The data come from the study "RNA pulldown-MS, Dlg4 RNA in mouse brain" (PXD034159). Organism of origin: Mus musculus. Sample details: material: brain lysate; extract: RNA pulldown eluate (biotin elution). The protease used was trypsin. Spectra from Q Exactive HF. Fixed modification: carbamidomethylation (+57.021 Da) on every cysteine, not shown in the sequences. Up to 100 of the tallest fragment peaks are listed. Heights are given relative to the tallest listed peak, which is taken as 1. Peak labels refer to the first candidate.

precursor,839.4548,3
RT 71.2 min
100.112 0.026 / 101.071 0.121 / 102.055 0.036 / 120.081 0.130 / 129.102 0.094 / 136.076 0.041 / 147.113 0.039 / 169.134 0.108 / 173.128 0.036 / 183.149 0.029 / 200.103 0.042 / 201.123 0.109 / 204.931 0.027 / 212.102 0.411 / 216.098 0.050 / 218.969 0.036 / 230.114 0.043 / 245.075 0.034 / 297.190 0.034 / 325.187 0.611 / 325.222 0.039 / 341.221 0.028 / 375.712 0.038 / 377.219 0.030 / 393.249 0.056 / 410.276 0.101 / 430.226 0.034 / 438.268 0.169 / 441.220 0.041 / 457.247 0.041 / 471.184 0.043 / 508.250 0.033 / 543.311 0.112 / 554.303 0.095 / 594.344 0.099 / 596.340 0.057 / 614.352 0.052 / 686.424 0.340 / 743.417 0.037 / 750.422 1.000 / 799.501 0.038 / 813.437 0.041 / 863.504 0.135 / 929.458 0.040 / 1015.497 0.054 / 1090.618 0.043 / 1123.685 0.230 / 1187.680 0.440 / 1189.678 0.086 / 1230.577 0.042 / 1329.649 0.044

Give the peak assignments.
147.113 y1, 441.220 y3, 554.303 y4, 750.422 y6, 375.712 y6^2+, 863.504 y7, 1090.618 y9, 1187.680 y10, 594.344 y10^2+, 201.123 b2, 430.226 b4, 543.311 b5, 614.352 b6, 813.437 b8, 1015.497 b10, 1230.577 b12, 1329.649 b13, 129.102 y1-H2O, 377.219 y3-CH4SO, 686.424 y6-CH4SO, 799.501 y7-CH4SO, 1123.685 y10-CH4SO, 596.340 b6-H2O, 173.128 a2, 200.103 internal AQ, 212.102 internal PN, 216.098 internal SQ, 230.114 internal TQ, 325.187 internal QVP, 438.268 internal PNLI, 457.247 internal PVLM(ox), 101.071 Q immonium, 120.081 F immonium

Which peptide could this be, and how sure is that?
VTTQLAQADSSQVPNLIPVLM(ox)FK (0.99)

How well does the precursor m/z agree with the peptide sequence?
Expected m/z 839.4525; deviation +2.8 ppm.